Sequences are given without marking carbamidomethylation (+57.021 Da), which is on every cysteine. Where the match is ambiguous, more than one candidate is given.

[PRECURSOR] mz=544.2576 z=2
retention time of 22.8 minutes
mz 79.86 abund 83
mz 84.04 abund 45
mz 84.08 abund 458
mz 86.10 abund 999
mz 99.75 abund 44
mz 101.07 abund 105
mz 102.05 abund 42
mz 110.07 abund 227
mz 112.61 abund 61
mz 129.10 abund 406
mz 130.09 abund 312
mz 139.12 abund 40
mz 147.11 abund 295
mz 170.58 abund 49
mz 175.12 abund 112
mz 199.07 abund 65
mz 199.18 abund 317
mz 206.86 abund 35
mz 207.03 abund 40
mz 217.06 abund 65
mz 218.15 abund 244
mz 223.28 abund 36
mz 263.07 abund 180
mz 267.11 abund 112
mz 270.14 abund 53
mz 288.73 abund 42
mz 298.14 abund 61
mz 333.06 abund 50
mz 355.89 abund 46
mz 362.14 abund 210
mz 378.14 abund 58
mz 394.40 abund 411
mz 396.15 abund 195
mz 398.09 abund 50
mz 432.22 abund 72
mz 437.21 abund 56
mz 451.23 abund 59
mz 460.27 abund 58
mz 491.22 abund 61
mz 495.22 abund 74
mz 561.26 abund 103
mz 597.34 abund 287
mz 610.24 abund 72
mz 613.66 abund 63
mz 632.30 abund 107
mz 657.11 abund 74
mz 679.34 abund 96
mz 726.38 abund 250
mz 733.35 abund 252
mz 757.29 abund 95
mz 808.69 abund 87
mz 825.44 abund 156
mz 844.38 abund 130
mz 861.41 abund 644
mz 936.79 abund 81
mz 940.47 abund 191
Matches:
- M[Oxidation]DVEHEIAK [confident]
Chemical formula: C45H74N12O17S
Calculated monoisotopic mass: 1086.5016 Da
Protein: T-complex protein 1 subunit epsilon (G4VF75)
Protein positions: 86-94
Species: Schistosoma mansoni
Measured neutral mass: 1086.501 Da
Annotated peaks:
86.10	immonium L/I
84.08	immonium K-NH3
129.10	y1-H2O
130.09	y1-NH3
147.11	y1
597.34	y5
726.38	y6
218.15	y2
110.07	immonium H
362.14	b3
396.15	int EHE
940.47	y8
263.07	b2
267.11	int EH
757.29	b6
495.22	int VEHE
199.07	b2-CH4SO
298.14	b3-CH4SO
451.23	int HEIA
378.14	int EHE-H2O
460.27	y4
84.04	immonium E-H2O
102.05	immonium E
Further peaks fit a co-eluting peptide: IIQTAEQER (2+), giving y1 175.12, y3 432.22, y4 561.26, y5 632.30, y6 733.35, y7 861.41

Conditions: The analysed material came from Schistosoma mansoni. Conditions of this sample: material: esophageal fragment of adult worm; time: adult, 45 days after mouse infection. Proteolytic enzyme: trypsin. Instrument used: Q Exactive HF.